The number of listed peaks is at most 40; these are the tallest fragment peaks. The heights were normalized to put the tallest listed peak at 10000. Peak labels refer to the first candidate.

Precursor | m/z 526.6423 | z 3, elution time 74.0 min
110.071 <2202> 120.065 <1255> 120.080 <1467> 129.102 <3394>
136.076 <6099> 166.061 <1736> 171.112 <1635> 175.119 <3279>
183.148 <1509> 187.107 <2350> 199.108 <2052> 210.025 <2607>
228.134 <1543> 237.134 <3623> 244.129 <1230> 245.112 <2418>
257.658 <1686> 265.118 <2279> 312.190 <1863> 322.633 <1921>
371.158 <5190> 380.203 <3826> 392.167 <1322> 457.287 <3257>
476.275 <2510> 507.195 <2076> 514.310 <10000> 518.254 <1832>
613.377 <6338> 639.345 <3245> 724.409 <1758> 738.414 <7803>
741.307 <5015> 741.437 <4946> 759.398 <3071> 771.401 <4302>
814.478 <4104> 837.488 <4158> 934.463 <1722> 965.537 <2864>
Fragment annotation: 175.119: y1 +R, 457.287: y4 +PGK, 514.310: y5 +G, 257.658: y5^2+, 613.377: y6 +V, 741.437: y7 +Q, 639.345: b6, 738.414: b7 +V, 837.488: b8 +V, 965.537: b9 +Q, 724.409: y7-NH3
Suggested sequence: KPQVGEVVQVGPGKR
Match confidence: very strong, 99%
Other contenders: -
Mods: none; Molecular formula: C69H120N22O20; Error: +0.1 ppm; Cleavages seen: 7 of 14; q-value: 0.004; Neutral mass: 1576.905 Da; Order not shown by the fragments: K1-E6, P12-K14

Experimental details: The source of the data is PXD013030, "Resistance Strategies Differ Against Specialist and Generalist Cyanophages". Protein cleavage by trypsin. Recorded with HCD fragmentation (instrument: Q Exactive).